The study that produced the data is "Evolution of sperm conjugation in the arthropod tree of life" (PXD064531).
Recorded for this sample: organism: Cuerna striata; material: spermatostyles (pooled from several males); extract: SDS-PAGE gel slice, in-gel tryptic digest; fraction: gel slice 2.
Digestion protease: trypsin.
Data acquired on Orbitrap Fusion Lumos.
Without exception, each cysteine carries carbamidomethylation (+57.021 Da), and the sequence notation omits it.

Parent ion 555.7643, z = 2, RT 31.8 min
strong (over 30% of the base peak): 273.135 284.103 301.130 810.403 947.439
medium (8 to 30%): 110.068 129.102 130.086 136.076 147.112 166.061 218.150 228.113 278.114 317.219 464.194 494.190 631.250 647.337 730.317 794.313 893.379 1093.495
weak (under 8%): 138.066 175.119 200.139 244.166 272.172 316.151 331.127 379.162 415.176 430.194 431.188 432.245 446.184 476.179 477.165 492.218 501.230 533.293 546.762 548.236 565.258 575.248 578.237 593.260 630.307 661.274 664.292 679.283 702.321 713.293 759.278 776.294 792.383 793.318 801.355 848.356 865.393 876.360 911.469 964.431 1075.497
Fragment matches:
ion	m/z
y1	147.11
y2	218.15
y3	317.22
y4	432.25
y5	533.29
y6	647.34
y7	810.40
b2	301.13
b3	464.19
b4	578.24
b5	679.28
b6	794.31
b7	893.38
y1-H2O	129.10
y1-NH3	130.09
y2-H2O	200.14
y6-NH3	630.31
y7-H2O	792.38
b3-H2O	446.18
b5-H2O	661.27
b6-H2O	776.29
b7-NH3	876.36
a2	273.14
precursor-H2O 2+	546.76
int. YN	278.11
int. TDV	316.15
int. NTD	331.13
int. YNT	379.16
int. HYN	415.18
int. NTDV	430.19
int. YNTD	494.19
Imm-Y	136.08
Best match: YHYNTDVAK 0.99
Formula: C50H71N13O16; Share of listed intensity explained: 63%; Cleavages seen: 7 of 8; Source protein: Uncharacterized protein (g.43784, A0A1B6EJY3); Protein positions: 22-30; Measured neutral mass: 1109.514 Da; Residues whose order the peaks leave open: Y1-H2